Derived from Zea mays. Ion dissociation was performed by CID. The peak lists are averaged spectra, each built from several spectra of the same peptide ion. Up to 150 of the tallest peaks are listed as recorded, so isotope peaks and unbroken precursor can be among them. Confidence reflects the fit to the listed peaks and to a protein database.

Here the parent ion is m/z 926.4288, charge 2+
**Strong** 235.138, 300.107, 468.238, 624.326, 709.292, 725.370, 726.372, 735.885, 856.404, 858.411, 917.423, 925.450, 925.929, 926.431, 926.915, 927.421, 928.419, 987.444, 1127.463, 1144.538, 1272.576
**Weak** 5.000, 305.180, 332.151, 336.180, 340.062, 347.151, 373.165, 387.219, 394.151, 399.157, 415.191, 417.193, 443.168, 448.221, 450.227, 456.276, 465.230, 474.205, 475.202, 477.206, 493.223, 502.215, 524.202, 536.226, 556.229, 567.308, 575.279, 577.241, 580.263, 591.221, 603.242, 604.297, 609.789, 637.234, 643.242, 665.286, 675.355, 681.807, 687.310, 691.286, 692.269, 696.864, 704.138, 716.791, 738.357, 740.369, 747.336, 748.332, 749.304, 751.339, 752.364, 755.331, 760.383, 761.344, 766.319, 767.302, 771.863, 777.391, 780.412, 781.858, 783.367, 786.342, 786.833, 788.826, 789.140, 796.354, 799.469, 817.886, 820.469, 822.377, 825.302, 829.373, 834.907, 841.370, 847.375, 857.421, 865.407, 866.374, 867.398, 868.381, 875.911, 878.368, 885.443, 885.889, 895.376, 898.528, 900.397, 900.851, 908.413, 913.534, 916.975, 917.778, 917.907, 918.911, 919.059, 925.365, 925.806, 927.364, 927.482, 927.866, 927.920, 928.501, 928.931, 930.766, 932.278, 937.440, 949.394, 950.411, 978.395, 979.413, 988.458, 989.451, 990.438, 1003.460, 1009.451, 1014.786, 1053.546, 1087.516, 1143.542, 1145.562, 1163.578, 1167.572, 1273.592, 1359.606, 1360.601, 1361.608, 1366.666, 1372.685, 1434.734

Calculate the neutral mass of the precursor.
Evaluating 2 × (m/z − 1.00728) gives 1850.843 Da.

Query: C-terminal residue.
Lysine, written K.

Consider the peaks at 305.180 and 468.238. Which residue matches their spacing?
The match is tyrosine (Y): gap 163.058, residue mass 163.063.

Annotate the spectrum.
| m/z | ion |
|---|---|
| 987.444 | y9+ |
| 725.370 | y7+ |
| 709.292 | b6+ |
| 235.138 | a2+ |
| 917.423 | p-H2O++ |
| 726.372 | y7+ isotope |
| 1127.463 | b10+ |
| 624.326 | y6+ |
| 856.404 | y8+ |
| 468.238 | y4+ |
| 1272.576 | y12+ |
| 1143.542 | y11+ |
| 786.833 | y15-NH3++ |
| 305.180 | y3+ |
| 465.230 | a4+ |
| 786.342 | y15-H2O++ |
| 978.395 | b9-H2O+ |
| 373.165 | internal SEGV |
| 580.263 | b5+ |
| 1273.592 | y12+ isotope |
| 475.202 | b4-H2O+ |
| 691.286 | b6-H2O+ |
| 450.227 | y4-H2O+ |
| 868.381 | y16-NH3++ |
| 990.438 | y9+ 3rd isotope |
| 857.421 | y8+ isotope |
| 988.458 | y9+ isotope |
| 394.151 | internal YTE |
| 493.223 | b4+ |
| 989.451 | y9+ 2nd isotope |
| 1360.601 | y13+ isotope |
| 766.319 | b7+ |
| 847.375 | b8-H2O+ |
| 567.308 | y5+ |
| 979.413 | b9-H2O+ isotope |
| 1359.606 | y13+ |
| 336.180 | a3+ |
| 1361.608 | y13+ 2nd isotope |
| 917.907 | p-NH3++ |

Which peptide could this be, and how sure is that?
VYTESEGVMMTGVYASK 0.99

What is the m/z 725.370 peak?
The ion y7+ accounts for m/z 725.370: the last 7 residues (TGVYASK), charge 1+.

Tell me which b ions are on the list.
b4, b5, b6, b7 and b10.

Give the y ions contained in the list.
y3, y4, y5, y6, y7, y8, y9, y11, y12 and y13.